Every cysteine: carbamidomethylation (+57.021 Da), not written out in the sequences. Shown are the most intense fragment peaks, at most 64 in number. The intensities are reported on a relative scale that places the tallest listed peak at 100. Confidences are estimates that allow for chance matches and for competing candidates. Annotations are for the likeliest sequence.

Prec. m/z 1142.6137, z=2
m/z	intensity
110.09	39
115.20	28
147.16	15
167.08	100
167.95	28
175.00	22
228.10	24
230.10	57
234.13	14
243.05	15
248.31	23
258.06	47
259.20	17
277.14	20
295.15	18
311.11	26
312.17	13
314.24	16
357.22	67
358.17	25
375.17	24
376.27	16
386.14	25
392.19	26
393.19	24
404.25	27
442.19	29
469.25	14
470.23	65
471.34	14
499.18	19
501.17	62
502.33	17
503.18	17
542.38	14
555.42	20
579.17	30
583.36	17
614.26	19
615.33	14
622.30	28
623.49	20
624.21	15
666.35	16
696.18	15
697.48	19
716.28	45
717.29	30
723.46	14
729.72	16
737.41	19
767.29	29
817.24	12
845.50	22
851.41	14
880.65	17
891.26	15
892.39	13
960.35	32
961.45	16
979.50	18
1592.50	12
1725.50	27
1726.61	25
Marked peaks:
147.16: y1 +K
234.13: y2 +S
404.25: y4 +GL
666.35: y6 +DF
767.29: y7 +T
979.50: y9 +VL
737.41: y14++
851.41: y16++ +LD
243.05: b2 +LE
357.22: b3 +N
470.23: b4 +I
583.36: b5 +L
696.18: b6 +L
386.14: y4-H2O
442.19: a4
555.42: a5
880.65: y8 or b8-H2O
110.09: immonium H
471.34: b4 M+1
Ranked matches: {"LENILLDSNGHVVLTDFGLSK": "98%"}
PTMs: none; Molecular formula: C102H166N26O33; Error: +0.8 ppm; Explained intensity: 30%; Bonds covered: 12 of 20; Order taken from the database: L1-E2, S8-V12, V13-L14, D16-F17, G18-L19

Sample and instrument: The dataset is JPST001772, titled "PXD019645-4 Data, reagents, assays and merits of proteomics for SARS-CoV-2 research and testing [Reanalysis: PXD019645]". Cell lysates digested, fractionated, analysed by LC-MS/MS on an Orbitrap Fusion Lumos. Digestion enzyme: trypsin. Data were collected on Orbitrap Fusion Lumos. Expect fragment mass errors of up to 0.5 m/z.